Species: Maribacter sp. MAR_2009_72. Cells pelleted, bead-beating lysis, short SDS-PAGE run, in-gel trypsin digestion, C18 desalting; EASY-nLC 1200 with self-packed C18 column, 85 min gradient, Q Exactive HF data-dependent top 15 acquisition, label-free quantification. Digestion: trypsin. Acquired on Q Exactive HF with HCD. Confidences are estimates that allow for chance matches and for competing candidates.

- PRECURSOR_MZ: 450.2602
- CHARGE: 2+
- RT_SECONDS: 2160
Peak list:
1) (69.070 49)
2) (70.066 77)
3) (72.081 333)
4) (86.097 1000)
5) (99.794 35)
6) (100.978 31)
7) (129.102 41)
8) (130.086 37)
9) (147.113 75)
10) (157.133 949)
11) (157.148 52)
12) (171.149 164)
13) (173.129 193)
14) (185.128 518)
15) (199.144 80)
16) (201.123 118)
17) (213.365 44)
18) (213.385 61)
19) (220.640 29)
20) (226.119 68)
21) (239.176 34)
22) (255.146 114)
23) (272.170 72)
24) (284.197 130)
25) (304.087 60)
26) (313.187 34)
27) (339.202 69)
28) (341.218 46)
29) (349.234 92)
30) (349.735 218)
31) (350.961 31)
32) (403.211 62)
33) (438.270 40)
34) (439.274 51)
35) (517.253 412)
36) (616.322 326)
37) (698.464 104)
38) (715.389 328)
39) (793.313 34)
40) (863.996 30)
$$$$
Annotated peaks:
70.07	imm(P)
72.08	imm(V)
86.10	imm(L/I)
157.13	a2
171.15	int VV-CO
185.13	b2
199.14	int VV
255.15	y2-NH3
272.17	y2
284.20	b3
313.19	int VVN
403.21	y3
517.25	y4
616.32	y5
715.39	y6
Suggested sequence: AIVVNMPR (very strong)
PTMs: none
Calculated monoisotopic mass: 898.5059 Da
Matched intensity: 74%
Bonds covered: 5 of 7
Measured neutral mass: 898.506 Da
Stretches of unproven order: A1-I2, P7-R8